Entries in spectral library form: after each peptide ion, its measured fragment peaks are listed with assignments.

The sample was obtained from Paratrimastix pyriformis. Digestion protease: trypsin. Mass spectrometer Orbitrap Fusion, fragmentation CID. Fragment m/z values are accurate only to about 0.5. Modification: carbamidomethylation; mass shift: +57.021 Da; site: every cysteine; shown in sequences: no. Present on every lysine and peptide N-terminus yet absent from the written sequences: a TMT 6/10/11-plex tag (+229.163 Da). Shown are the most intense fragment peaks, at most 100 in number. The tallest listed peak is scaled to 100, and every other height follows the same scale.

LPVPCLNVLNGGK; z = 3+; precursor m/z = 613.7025
- 279.2:4
- 280.3:2
- 343.3:2
- 350.4:5
- 359.1:2
- 376.4:5 = y1
- 377.3:1 = y1 isotope
- 403.6:1
- 409.9:2
- 433.3:12 = y2
- 434.2:2 = y2 isotope
- 441.3:1
- 455.3:5 = b6++
- 457.4:2
- 460.3:2
- 465.7:1
- 467.2:1
- 472.3:5 = y3-H2O
- 473.3:20 = y3-NH3
- 474.4:1 = y3-NH3 isotope
- 485.3:6
- 490.3:23 = y3
- 491.3:1 = y3 isotope
- 512.3:18 = b7++
- 514.0:1
- 529.0:1
- 533.3:2
- 533.9:2
- 538.5:2
- 539.4:27 = b3
- 540.3:2 = b3 isotope
- 547.8:6
- 548.7:1
- 556.1:1
- 557.5:1
- 559.9:2
- 561.2:3
- 561.9:100 = b8++
- 562.8:9
- 563.9:1
- 569.3:1
- 574.3:4
- 576.7:1
- 582.3:1
- 583.4:1
- 584.3:2
- 586.3:3
- 587.3:10 = y4-NH3
- 588.2:1 = y4-NH3 isotope
- 589.9:1
- 591.6:1
- 592.8:1
- 595.3:2
- 596.0:2
- 597.8:4
- 598.5:4
- 600.6:1
- 602.2:10 = y9++
- 603.4:3
- 604.4:33 = y4
- 605.4:4 = y4 isotope
- 607.8:12 = prec-H2O+++
- 618.6:1
- 627.4:1
- 633.7:12
- 642.3:4
- 645.4:2
- 650.9:5 = y10++
- 652.5:2
- 667.1:1
- 670.2:2
- 673.7:2
- 675.4:5 = b10++
- 684.3:31
- 697.6:1
- 699.4:3
- 700.4:14 = y11++ or y5-NH3
- 701.4:2
- 703.9:18 = b11++
- 705.2:2
- 708.0:1
- 717.4:18 = y5
- 718.5:1 = y5 isotope
- 723.9:3
- 732.5:3 = b12++
- 767.4:1
- 788.8:1
- 796.5:5 = b5
- 806.6:2
- 811.4:4
- 909.5:4 = b6
- 919.6:3
- 930.5:1
- 947.5:3
- 948.4:3
- 1023.7:3 = b7
- 1122.7:4 = b8
- 1123.7:1 = b8 isotope
Estimated confidence: 99%

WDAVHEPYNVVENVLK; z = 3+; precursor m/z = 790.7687
- 230.3:3
- 375.2:3
- 376.3:30 = y1
- 377.3:6 = y1 isotope
- 419.7:6
- 420.3:2
- 470.5:3
- 474.3:5
- 484.4:17 = b6++
- 489.4:70 = y2
- 490.4:15 = y2 isotope
- 531.3:5 = b2
- 532.7:6
- 573.3:2
- 588.4:11 = y3
- 589.4:4 = y3 isotope
- 590.3:2
- 594.7:2
- 600.5:3
- 602.3:5 = b3
- 614.2:4
- 615.0:5
- 629.4:2
- 638.8:3
- 647.5:4
- 648.5:2
- 649.1:2
- 657.4:4
- 671.6:42 = b9++
- 679.3:3
- 685.3:5
- 686.4:2
- 693.5:3
- 694.4:7
- 701.4:12 = b4
- 702.3:24 = y10++ or y4
- 703.2:41
- 704.7:2
- 707.1:18
- 711.9:3
- 712.7:3
- 720.7:27 = b10++
- 721.4:70
- 724.1:3
- 756.5:6
- 757.5:2
- 758.4:3
- 759.3:4
- 762.0:4
- 766.9:2 = y11++
- 767.9:3
- 769.2:8
- 770.7:60 = b11++
- 772.6:2
- 773.5:3
- 779.3:14
- 780.4:2
- 813.4:4
- 814.5:4 = y5-NH3
- 815.4:3
- 816.8:2
- 826.5:4
- 831.5:31 = y5
- 832.7:15 = y5 isotope
- 834.0:4
- 835.4:57
- 838.4:10 = b5
- 839.4:8
- 862.6:2
- 878.2:2
- 883.9:4
- 892.4:55 = b13++
- 913.4:4
- 919.2:2
- 920.7:7 = y14++
- 924.6:2
- 927.9:14
- 929.6:2
- 930.6:27 = y6
- 931.6:20 = y6 isotope
- 932.8:7
- 933.6:3
- 940.7:4
- 941.8:100 = b14++
- 942.6:6
- 943.3:7
- 967.5:31 = b6
- 968.5:17 = b6 isotope
- 969.6:3
- 989.5:27
- 998.4:28 = b15++
- 999.3:4
- 1022.0:4
- 1029.7:6 = y7
- 1030.7:5
- 1108.8:3
- 1143.8:4 = y8
- 1144.9:3 = y8 isotope
- 1403.9:6 = y10
- 1405.0:6
Estimated confidence: 99%